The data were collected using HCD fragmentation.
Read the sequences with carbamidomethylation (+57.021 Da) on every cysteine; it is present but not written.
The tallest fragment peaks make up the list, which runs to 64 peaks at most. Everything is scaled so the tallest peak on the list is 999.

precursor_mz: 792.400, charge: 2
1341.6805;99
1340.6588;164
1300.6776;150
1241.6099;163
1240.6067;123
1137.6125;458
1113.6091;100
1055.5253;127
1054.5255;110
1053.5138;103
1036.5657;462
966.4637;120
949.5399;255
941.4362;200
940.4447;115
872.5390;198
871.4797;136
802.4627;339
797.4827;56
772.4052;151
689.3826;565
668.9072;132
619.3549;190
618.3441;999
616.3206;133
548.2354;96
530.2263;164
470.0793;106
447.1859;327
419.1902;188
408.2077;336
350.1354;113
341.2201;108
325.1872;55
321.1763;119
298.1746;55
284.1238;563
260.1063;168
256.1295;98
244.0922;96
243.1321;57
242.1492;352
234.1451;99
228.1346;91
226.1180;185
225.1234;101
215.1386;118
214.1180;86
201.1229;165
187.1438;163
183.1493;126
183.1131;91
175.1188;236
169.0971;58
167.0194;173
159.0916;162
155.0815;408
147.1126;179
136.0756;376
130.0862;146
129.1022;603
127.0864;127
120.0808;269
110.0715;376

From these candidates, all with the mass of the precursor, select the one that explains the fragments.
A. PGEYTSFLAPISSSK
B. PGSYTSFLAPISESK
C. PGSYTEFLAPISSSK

A - PGEYTSFLAPISSSK. The counts of b and y ions that match are 16 for A, 3 for B and 10 for C.

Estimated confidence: confident, 99%
Annotation:
y6: 618.3441
y1-H2O: 129.1022
y7: 689.3826
b3: 284.1238
y10: 1036.5657
y11: 1137.6125
b2: 155.0815
imm Y: 136.0756
y8: 802.4627
y4: 408.2077
b4: 447.1859
imm F: 120.0808
y9: 949.5399
a4: 419.1902
y1: 147.1126
internal IS: 201.1229
b5-H2O: 530.2263
y12: 1300.6776
y1-NH3: 130.0862
a2: 127.0864
b9: 966.4637
y3: 321.1763
internal GEY: 350.1354
y2: 234.1451
a3: 256.1295
b5: 548.2354
internal IS-H2O: 183.1131
internal AP: 169.0971
internal PIS: 298.1746